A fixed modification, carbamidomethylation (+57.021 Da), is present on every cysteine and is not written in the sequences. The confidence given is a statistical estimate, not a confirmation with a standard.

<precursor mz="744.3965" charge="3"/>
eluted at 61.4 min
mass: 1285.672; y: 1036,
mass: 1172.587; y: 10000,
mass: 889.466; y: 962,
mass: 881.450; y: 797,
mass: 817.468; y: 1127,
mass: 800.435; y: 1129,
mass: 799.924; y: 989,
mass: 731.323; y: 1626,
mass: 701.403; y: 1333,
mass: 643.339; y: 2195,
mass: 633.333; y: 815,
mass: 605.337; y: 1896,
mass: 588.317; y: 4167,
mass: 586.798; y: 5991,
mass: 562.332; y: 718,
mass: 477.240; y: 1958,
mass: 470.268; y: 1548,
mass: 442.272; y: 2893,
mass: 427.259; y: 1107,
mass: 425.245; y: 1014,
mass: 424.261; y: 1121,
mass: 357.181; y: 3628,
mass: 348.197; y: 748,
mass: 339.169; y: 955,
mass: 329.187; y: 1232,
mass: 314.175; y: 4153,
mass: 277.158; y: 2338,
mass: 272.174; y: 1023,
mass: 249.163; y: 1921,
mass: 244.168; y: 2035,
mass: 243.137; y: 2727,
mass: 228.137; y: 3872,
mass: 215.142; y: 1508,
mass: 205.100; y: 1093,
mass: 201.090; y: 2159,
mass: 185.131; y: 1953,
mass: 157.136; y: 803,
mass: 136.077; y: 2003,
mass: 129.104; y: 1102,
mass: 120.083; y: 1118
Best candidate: GGLELYLAELPADFHYPTPK
Estimated confidence: very high, 99%
Modified residues: none
Chemical formula: C106H155N23O30
Calculated monoisotopic mass: 2230.1310 Da
Matched intensity: 87%
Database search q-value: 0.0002
Source protein: 8-oxo-dGTP diphosphatase (RAK27_05545, A0AAW9JRH2)
Protein positions: 77-96
Taxon: Carnobacterium maltaromaticum
Measured neutral mass: 2230.168 Da
Assignments:
120.083	Imm-F
129.104	y1-H2O
136.077	Imm-Y
157.136	int. LA-CO
185.131	int. LA
201.090	int. AE
215.142	int. LE-CO
228.137	b3
243.137	int. LE
244.168	y2
249.163	int. LY-CO
277.158	int. LY
314.175	int. LAE
329.187	a4
339.169	b4-H2O
348.197	int. YLA
357.181	b4
424.261	y4-H2O
425.245	y4-NH3
427.259	int. LAEL
442.272	y4
470.268	b5
477.240	int. YLAE
586.798	y10++
605.337	y5
633.333	b6
643.339	y11++
731.323	int. PADFHY
799.924	y14++
881.450	y15++
889.466	y7
1172.587	y10
1285.672	y11

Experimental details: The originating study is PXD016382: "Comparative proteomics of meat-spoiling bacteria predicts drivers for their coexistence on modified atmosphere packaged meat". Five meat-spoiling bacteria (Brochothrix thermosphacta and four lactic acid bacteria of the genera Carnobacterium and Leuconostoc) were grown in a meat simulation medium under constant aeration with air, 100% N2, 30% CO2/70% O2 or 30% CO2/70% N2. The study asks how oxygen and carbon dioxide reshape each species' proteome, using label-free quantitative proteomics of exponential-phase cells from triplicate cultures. Sample details: material: bacterial cells; medium: meat simulation medium; time: exponential growth phase. Protein cleavage by trypsin. Acquisition details: instrument Q Exactive HF-X, fragmentation HCD.